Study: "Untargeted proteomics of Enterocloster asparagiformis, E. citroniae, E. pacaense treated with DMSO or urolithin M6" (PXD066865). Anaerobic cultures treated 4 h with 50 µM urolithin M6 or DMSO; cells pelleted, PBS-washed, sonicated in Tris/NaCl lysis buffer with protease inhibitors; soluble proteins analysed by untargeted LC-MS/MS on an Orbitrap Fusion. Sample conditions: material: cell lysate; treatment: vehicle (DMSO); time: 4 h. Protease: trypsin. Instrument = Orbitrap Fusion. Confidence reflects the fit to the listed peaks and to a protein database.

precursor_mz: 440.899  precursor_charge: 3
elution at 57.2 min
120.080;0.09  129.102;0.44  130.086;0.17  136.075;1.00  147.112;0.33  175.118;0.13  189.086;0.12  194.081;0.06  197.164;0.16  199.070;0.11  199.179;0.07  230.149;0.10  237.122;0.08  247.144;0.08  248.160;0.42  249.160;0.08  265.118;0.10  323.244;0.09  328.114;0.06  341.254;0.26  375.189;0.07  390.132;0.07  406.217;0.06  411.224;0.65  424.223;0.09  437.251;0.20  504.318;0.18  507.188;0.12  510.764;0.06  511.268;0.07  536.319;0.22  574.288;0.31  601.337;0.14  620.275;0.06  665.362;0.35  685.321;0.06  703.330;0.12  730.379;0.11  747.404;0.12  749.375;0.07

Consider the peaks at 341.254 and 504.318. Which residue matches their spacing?
The separation is 163.064, consistent with tyrosine (Y) at residue mass 163.063.

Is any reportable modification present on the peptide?
No modifications to list.

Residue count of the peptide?
Its length is 10 residues.

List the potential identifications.
KVLYNEYYTK (99%)

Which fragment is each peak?
136.075 -> imm Y, 411.224 -> y3, 129.102 -> y1-18, 248.160 -> y2, 147.112 -> y1, 574.288 -> y4, 341.254 -> b3, 504.318 -> b4, 130.086 -> y1-17, 601.337 -> b5-17, 747.404 -> b6, 703.330 -> y5, 730.379 -> b6-17, 230.149 -> y2-18, 265.118 -> YT internal, 323.244 -> b3-18, 237.122 -> YT-28 internal, 685.321 -> y5-18

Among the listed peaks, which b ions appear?
b3, b4 and b6.

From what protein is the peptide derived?
Transcription termination/antitermination protein NusA (nusA, A0A3E2VD11, Enterocloster citroniae), residues 124 to 133 (other genes whose proteins hold it: 1).